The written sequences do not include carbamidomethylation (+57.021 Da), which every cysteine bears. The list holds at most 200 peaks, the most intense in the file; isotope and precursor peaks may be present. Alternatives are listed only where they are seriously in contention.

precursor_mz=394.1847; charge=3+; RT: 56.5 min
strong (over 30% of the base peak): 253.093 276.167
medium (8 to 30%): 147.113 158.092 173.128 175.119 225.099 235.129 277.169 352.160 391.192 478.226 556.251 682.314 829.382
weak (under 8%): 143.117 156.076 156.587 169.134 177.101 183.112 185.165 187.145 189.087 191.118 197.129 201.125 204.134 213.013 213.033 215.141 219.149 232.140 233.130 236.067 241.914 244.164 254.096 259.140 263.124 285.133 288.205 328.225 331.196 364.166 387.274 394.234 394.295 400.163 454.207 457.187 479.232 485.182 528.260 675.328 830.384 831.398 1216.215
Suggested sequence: VDHFGFSDTR (99%)
Calculated mass: 1179.5309 Da; Precursor mass error: +1.2 ppm; Explained intensity: 57%; Measured neutral mass: 1179.532 Da
Labelled peaks:
175.119 → y1
276.167 → y2
391.192 → y3
478.226 → y4
682.314 → y6
829.382 → y7
352.160 → b3
556.251 → b5
158.092 → y1-NH3
259.140 → y2-NH3
225.099 → internal DH-CO
253.093 → internal DH
285.133 → internal HF
400.163 → internal DHF
254.096 → internal DH M+1
277.169 → y2 M+1
479.232 → y4 M+1
830.384 → y7 M+1

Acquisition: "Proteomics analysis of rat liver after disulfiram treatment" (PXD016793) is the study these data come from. Biological source: Rattus norvegicus. Recorded for this sample: strain: Sprague-Dawley; material: liver; treatment: disulfiram; dose: 100 mg/kg body weight; medium: standard diet; time: 12 weeks. Digested with trypsin. Instrument: Q Exactive (fragmentation by HCD).